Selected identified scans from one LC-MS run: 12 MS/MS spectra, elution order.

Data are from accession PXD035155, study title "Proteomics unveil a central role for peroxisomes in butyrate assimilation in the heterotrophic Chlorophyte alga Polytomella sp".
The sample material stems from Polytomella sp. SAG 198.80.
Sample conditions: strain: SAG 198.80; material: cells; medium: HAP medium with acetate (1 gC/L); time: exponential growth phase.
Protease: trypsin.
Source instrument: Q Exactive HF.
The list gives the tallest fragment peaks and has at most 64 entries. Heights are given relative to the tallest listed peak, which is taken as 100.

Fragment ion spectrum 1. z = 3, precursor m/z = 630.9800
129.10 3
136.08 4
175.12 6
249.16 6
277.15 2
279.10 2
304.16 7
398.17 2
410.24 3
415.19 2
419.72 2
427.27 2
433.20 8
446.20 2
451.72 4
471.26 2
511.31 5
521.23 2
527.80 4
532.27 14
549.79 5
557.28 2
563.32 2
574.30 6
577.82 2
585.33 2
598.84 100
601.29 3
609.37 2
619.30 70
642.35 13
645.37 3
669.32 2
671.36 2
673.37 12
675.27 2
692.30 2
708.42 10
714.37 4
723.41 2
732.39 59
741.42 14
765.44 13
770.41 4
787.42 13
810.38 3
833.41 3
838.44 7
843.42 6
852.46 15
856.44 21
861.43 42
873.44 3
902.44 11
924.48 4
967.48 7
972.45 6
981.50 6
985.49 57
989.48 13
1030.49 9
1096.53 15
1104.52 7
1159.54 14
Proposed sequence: KVAQM(ox)VNDQELSVEER 0.99
Fragment annotation: 175.12 y1, 304.16 y2, 433.20 y3, 532.27 y4, 619.30 y5, 732.39 y6, 861.43 y7, 989.48 y8, 1104.52 y9, 427.27 b4, 574.30 b5, 673.37 b6, 787.42 b7, 902.44 b8, 451.72 b8++, 1030.49 b9, 1159.54 b10, 601.29 y5-H2O, 714.37 y6-H2O, 843.42 y7-H2O, 410.24 b4-NH3, 557.28 b5-NH3, 609.37 b6-CH4SO, 723.41 b7-CH4SO, 645.37 a6, 446.20 internal-VAQM(ox)

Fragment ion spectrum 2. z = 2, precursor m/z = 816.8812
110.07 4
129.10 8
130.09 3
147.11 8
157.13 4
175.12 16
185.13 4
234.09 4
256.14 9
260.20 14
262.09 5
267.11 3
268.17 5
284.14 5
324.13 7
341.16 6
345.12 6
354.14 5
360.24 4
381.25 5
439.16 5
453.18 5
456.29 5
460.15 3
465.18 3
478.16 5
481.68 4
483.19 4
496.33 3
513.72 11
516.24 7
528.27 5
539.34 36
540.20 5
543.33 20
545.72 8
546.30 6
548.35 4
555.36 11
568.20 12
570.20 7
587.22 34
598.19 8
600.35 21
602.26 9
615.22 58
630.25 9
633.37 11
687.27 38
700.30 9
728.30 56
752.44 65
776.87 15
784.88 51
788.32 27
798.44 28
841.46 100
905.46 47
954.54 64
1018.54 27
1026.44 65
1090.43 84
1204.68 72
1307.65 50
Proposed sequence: C(cam)TTDHISM(ox)AGPWLK 0.99
Fragment annotation: 147.11 y1, 260.20 y2, 543.33 y4, 600.35 y5, 905.46 y8, 1018.54 y9, 262.09 b2, 478.16 b4, 615.22 b5, 728.30 b6, 481.68 b8++, 1090.43 b10, 545.72 b10++, 129.10 y1-H2O, 130.09 y1-NH3, 841.46 y8-CH4SO, 954.54 y9-CH4SO, 345.12 b3-H2O, 460.15 b4-H2O, 234.09 a2, 587.22 a5, 784.88 prec-CH4SO++, 341.16 internal-GPW, 354.14 internal-TDH, 110.07 imm(H)

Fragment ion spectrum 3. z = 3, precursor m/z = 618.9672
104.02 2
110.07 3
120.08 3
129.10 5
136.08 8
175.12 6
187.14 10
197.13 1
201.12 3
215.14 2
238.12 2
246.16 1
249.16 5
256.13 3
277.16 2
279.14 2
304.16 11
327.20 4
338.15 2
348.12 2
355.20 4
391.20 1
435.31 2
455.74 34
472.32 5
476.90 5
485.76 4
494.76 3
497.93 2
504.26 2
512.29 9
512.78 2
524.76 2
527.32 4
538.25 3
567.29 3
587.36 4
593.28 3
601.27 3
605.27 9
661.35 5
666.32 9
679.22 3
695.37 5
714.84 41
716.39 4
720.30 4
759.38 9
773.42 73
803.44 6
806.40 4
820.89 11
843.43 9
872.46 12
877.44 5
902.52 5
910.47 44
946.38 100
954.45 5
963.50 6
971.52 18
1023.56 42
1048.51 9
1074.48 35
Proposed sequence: TIPDPSAVKPEDWDER 0.99
Fragment annotation: 175.12 y1, 304.16 y2, 605.27 y4, 720.30 y5, 946.38 y7, 1074.48 y8, 666.32 y11++, 714.84 y12++, 820.89 y14++, 215.14 b2, 197.13 b2-H2O, 187.14 a2, 238.12 internal-PSA-H2O, 256.13 internal-PSA, 355.20 internal-KPE
Further peaks fit a co-eluting peptide: LVLHGEDLLAR [z=2] - 246.16 y2, 472.32 y4, 587.36 y5, 773.42 y7, 910.47 y8, 1023.56 y9

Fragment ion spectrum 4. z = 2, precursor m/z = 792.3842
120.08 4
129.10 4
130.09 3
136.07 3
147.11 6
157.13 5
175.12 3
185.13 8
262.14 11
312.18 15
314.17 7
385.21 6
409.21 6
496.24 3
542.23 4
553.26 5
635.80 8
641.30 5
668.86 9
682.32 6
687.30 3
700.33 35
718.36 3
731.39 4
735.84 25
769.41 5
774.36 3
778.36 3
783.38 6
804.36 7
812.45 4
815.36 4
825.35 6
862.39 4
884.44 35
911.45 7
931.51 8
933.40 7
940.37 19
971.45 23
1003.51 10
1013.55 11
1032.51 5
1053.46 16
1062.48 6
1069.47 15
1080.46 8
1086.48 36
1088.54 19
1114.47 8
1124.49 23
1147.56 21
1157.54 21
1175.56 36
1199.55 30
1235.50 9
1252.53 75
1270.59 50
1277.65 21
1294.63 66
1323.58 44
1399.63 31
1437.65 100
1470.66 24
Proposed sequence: LAEAIDRDFGSFDK 0.99
Fragment annotation: 147.11 y1, 262.14 y2, 409.21 y3, 496.24 y4, 553.26 y5, 700.33 y6, 815.36 y7, 971.45 y8, 1086.48 y9, 1199.55 y10, 1270.59 y11, 635.80 y11++, 1399.63 y12, 1470.66 y13, 735.84 y13++, 185.13 b2, 314.17 b3, 385.21 b4, 769.41 b7, 884.44 b8, 1088.54 b10, 1175.56 b11, 1437.65 b13, 129.10 y1-H2O, 130.09 y1-NH3, 682.32 y6-H2O, 1157.54 b11-H2O, 157.13 a2, 783.38 prec-H2O++, 120.08 imm(F)

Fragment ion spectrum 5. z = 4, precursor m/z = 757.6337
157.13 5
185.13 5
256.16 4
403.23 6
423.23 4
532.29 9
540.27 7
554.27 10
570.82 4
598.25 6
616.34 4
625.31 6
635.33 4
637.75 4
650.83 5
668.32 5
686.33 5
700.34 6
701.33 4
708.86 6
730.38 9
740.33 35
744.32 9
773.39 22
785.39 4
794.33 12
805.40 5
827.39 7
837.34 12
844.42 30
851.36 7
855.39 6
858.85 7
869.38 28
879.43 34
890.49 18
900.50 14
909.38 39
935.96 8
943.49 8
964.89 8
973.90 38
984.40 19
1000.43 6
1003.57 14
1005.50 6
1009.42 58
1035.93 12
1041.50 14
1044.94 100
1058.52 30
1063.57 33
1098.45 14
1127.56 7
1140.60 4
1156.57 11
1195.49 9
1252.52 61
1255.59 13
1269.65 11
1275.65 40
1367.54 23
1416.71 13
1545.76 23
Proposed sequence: VALKNEKEEDLFEPDLVDVNNNVNAAK 0.90
Fragment annotation: 403.23 y4, 616.34 y6, 730.38 y7, 844.42 y8, 943.49 y9, 1058.52 y10, 1156.57 b10, 1269.65 b11, 635.33 b11++, 1416.71 b12, 708.86 b12++, 1545.76 b13, 773.39 b13++, 879.43 b15++, 935.96 b16++, 827.39 y8-NH3, 1041.50 y10-NH3, 700.34 b12-NH3++

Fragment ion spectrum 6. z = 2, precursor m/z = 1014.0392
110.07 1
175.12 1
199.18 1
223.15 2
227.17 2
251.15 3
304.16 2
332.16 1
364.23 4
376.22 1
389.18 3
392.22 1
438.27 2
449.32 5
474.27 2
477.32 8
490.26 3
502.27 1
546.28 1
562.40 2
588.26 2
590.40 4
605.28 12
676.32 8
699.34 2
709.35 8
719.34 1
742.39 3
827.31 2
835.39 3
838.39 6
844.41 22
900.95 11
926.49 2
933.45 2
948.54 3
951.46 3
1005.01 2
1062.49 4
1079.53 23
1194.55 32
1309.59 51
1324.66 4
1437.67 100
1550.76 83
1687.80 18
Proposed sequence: IILHLKDDQLEYLEER 0.99
Fragment annotation: 175.12 y1, 304.16 y2, 546.28 y4, 709.35 y5, 838.39 y6, 951.46 y7, 1079.53 y8, 1194.55 y9, 1309.59 y10, 1437.67 y11, 719.34 y11++, 1550.76 y12, 1687.80 y13, 844.41 y13++, 900.95 y14++, 227.17 b2, 477.32 b4, 590.40 b5, 948.54 b8, 933.45 y7-H2O, 1062.49 y8-NH3, 199.18 a2, 449.32 a4, 562.40 a5, 223.15 internal-LH-CO, 251.15 internal-LH, 364.23 internal-ILH, 110.07 imm(H)

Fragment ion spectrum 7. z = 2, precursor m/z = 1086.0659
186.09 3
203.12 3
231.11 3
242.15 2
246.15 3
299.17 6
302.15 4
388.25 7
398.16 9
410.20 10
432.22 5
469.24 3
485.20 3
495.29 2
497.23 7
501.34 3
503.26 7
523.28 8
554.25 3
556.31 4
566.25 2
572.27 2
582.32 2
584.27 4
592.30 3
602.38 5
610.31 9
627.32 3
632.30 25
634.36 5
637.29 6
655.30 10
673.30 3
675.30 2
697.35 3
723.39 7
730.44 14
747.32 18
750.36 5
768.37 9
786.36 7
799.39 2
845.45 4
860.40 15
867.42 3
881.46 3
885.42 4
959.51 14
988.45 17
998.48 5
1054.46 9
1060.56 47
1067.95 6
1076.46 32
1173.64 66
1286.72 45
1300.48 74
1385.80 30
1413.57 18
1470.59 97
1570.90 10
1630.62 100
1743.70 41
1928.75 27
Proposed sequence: MVASPDGQVIITNDGATILQK 0.99
Fragment annotation: 388.25 y3, 501.34 y4, 602.38 y5, 730.44 y7, 959.51 y9, 1060.56 y10, 1173.64 y11, 1286.72 y12, 1385.80 y13, 231.11 b2, 302.15 b3, 885.42 b9, 998.48 b10, 203.12 a2, 398.16 internal-PDGQ, 497.23 internal-PDGQV, 610.31 internal-PDGQVI

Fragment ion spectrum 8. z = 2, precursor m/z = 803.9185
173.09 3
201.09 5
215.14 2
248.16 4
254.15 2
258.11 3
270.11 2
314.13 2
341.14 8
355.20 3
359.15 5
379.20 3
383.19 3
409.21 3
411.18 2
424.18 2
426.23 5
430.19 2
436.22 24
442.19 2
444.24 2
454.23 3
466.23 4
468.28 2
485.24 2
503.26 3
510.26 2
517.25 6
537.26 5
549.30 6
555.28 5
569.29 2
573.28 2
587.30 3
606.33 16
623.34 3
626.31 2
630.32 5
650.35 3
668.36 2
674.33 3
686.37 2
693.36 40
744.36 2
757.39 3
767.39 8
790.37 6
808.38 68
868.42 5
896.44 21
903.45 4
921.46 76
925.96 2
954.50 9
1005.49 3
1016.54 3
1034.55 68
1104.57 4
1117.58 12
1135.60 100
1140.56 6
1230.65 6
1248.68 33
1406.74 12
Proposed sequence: AEGTLTLIDSGIGMTK 0.99
Fragment annotation: 248.16 y2, 379.20 y3, 436.22 y4, 549.30 y5, 606.33 y6, 693.36 y7, 808.38 y8, 921.46 y9, 1034.55 y10, 1135.60 y11, 1248.68 y12, 1406.74 y14, 201.09 b2, 258.11 b3, 359.15 b4, 573.28 b6, 686.37 b7, 790.37 y8-H2O, 903.45 y9-H2O, 1016.54 y10-H2O, 1117.58 y11-H2O, 341.14 b4-H2O, 454.23 b5-H2O, 555.28 b6-H2O, 668.36 b7-H2O, 173.09 a2, 215.14 internal-TL

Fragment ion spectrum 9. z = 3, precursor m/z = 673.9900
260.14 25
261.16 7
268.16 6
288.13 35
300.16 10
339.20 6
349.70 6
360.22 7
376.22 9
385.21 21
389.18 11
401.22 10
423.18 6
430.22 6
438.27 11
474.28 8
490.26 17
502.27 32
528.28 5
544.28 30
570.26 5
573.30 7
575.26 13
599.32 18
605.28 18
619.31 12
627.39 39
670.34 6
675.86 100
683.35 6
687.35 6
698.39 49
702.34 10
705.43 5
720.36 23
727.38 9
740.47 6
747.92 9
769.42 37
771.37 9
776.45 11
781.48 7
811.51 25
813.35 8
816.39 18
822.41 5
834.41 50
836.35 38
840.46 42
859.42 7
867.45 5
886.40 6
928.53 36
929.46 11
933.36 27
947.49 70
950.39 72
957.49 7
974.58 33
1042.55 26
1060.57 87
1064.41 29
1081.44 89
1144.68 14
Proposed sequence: M(ox)ALGLPVAAVMNC(cam)ADNTGAK 0.99
Fragment annotation: 376.22 y4, 490.26 y5, 605.28 y6, 836.35 y8, 950.39 y9, 1081.44 y10, 816.39 y16++, 389.18 b4, 502.27 b5, 599.32 b6, 698.39 b7, 769.42 b8, 840.46 b9, 933.36 y9-NH3, 1064.41 y10-NH3, 268.16 b3-CH4SO, 438.27 b5-CH4SO, 705.43 b8-CH4SO, 339.20 internal-PVAA

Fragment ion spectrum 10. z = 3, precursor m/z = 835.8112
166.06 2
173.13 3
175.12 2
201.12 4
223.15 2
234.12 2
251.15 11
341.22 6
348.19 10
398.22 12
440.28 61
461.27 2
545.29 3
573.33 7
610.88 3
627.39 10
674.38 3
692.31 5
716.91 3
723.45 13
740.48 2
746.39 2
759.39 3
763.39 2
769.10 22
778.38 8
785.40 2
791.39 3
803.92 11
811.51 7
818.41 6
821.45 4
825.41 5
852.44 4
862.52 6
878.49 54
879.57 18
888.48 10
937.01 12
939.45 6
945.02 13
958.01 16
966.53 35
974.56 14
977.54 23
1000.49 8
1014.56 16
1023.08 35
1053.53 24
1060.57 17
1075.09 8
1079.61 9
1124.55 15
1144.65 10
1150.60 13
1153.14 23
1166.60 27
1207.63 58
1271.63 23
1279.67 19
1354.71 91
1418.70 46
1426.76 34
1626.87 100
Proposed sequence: TVFIIGATNRPDIIDPALLRPGR 0.90
Fragment annotation: 175.12 y1, 440.28 y8++, 610.88 y11++, 716.91 y13++, 966.53 y18++, 1023.08 y19++, 1079.61 y20++, 1153.14 y21++, 769.10 y21+++, 201.12 b2, 348.19 b3, 461.27 b4, 1626.87 b15, 862.52 y8-NH3, 977.54 y9-NH3, 958.01 y18-NH3++, 1014.56 y19-NH3++, 1144.65 y21-NH3++, 173.13 a2

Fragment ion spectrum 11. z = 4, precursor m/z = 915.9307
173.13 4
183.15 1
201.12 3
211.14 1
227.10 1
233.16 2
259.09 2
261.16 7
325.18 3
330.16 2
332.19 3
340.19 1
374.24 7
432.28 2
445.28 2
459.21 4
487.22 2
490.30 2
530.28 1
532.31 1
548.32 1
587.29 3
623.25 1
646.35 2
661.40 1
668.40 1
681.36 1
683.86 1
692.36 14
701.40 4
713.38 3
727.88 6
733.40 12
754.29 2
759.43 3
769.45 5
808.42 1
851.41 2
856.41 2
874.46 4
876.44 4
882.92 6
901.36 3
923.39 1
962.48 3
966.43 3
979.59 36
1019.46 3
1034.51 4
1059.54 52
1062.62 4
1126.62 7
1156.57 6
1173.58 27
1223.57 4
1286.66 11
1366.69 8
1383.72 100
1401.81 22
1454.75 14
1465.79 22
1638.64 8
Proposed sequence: SLEEVGAGDQGHMFGYATDETPELM(ox)PLTHVLATK 0.90
Fragment annotation: 432.28 y4, 668.40 y6, 769.45 y7, 979.59 y9, 490.30 y9++, 1126.62 y10, 1465.79 y13, 733.40 y13++, 201.12 b2, 330.16 b3, 459.21 b4, 1062.62 y10-CH4SO, 1401.81 y13-CH4SO, 701.40 y13-CH4SO++, 173.13 a2, 340.19 internal-PEL, 487.22 internal-PELM(ox), 548.32 internal-PLTHV, 661.40 internal-PLTHVL

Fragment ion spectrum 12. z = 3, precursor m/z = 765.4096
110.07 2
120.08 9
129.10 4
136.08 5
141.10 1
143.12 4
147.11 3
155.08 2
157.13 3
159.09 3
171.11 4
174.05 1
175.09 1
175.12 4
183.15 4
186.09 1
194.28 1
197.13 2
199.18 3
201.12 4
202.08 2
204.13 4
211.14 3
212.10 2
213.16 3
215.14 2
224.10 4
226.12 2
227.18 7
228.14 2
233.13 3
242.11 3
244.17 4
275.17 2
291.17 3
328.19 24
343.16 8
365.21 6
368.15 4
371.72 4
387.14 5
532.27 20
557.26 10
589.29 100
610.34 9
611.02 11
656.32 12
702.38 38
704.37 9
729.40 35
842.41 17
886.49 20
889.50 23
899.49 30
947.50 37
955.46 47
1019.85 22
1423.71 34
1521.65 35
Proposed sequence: AVDGVDVDIAPGSIVALLGPSGSGK 0.99
Fragment annotation: 147.11 y1, 204.13 y2, 291.17 y3, 532.27 y6, 589.29 y7, 702.38 y8, 886.49 y10, 171.11 b2, 343.16 b4, 557.26 b6, 656.32 b7, 955.46 b10, 129.10 y1-H2O, 143.12 a2, 155.08 internal-PG, 199.18 internal-LL-CO, 201.12 internal-SI, 202.08 internal-GSG, 213.16 internal-IV, 224.10 internal-PGS-H2O, 226.12 internal-APG, 227.18 internal-LL, 242.11 internal-PGS